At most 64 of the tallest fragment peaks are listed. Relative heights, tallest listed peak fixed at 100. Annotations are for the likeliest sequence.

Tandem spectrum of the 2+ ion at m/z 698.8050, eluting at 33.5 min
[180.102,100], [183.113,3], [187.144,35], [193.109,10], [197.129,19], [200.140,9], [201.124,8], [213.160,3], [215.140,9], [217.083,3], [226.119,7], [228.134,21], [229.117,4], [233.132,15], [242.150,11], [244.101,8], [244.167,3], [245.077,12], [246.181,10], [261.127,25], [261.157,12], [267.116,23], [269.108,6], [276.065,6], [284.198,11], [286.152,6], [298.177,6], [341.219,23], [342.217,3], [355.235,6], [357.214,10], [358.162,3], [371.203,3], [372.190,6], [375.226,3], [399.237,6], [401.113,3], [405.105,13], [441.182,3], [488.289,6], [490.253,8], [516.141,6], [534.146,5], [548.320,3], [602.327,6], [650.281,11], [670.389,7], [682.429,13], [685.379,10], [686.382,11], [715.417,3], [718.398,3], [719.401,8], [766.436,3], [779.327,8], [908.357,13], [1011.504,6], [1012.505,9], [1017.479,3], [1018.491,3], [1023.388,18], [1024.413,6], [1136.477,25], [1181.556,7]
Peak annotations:
  246.181 y2 +VK
  375.226 y3 +E
  490.253 y4 +D
  650.281 y5 +C(cam)
  779.327 y6 +E
  908.357 y7 +E
  1023.388 y8 +D
  1136.477 y9 +L
  261.127 b2 +LM(ox)
  357.214 y3-H2O
  197.129 b2-CH4SO
  233.132 a2
  358.162 internal LDE
  405.105 internal EC(cam)D
  534.146 internal DEEC(cam)
ID: LM(ox)LDEEC(cam)DEVK
ID confidence: 0.99
Mods: oxidation on M2 and carbamidomethylation on C7
Elemental formula: C56H93N13O24S2
Bond coverage: 8 of 10
Protein match: Cilia- and flagella-associated protein 45 (LMXM_10_1150, E9ANC5)
Observed mass: 1395.595 Da
Stretches of unproven order: L1-M2, V10-K11

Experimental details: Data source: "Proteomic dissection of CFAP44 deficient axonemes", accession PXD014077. Derived from Leishmania mexicana MHOM/GT/2001/U1103. Conditions of this sample: strain: MHOM/GT/2001/U1103 Cas9 T7; material: flagellar skeletons (axonemes) of promastigotes; genotype: parental (Cas9 T7); extract: detergent- and salt-insoluble flagellar skeleton fraction. Proteins were subjected to digestion with trypsin. Instrument: Q Exactive (fragmentation by HCD).